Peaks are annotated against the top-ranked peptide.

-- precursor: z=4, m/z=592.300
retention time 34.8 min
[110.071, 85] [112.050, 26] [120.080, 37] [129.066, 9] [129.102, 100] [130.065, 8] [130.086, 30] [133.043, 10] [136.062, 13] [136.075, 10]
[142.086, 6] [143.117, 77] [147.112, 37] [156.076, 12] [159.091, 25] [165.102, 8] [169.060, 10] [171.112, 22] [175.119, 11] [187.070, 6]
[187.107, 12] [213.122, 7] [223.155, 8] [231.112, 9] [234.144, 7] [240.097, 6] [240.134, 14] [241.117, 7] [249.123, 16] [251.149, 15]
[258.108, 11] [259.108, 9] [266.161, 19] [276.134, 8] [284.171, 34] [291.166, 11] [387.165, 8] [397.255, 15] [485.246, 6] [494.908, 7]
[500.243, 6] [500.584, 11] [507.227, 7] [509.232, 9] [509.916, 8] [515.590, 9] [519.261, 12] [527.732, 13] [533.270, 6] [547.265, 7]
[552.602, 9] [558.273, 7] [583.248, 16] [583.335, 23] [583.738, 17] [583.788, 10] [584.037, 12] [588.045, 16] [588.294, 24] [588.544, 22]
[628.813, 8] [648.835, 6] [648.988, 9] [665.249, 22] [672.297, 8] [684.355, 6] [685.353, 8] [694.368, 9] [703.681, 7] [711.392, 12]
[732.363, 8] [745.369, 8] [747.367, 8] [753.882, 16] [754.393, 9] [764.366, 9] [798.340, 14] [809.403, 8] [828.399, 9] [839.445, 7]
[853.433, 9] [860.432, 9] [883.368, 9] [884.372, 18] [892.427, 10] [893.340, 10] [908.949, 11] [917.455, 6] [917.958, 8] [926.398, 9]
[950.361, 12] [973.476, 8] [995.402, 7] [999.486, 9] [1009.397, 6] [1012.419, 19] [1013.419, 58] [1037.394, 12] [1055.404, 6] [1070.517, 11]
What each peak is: 147.11 [y1], 284.17 [y2], 397.26 [y3], 583.34 [y4], 711.39 [y5], 839.45 [y6], 999.49 [y7], 500.24 [y7++], 1070.52 [y8], 628.81 [y9++], 685.35 [y10++], 753.88 [y11++], 853.43 [y13++], 917.46 [y14++], 703.68 [y16+++], 533.27 [b4], 732.36 [b6], 860.43 [b7], 648.84 [b10++], 684.36 [b11++], 764.37 [b12++], 509.92 [b12+++], 828.40 [b13++], 552.60 [b13+++], 892.43 [b14++], 129.10 [y1-H2O], 130.09 [y1-NH3], 266.16 [y2-H2O], 694.37 [y5-NH3], 745.37 [y11-NH3++], 809.40 [y12-NH3++], 908.95 [y14-NH3++], 240.13 [b2-H2O], 241.12 [b2-NH3], 588.05 [prec-NH3++++], 110.07 [imm H], 120.08 [imm F], 133.04 [imm C(cam)], 159.09 [imm W], 588.29 [prec-NH3++++ iso1], 588.54 [prec-NH3++++ iso2], 917.96 [y14++ iso1]
Best candidate: KEFQQAQHLK(cm)AC(cam)QQWLHK - 0.75

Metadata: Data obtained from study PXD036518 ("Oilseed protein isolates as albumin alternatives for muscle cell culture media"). Sample details: organism: Brassica napus; material: rapeseed protein isolate; extract: alkaline extraction, acid precipitation, soluble at pH 7.2, ultrafiltration 3 kDa. Digestion of the proteins employed trypsin. The mass spectrometer used was Orbitrap Exploris 480, with HCD as the fragmentation method.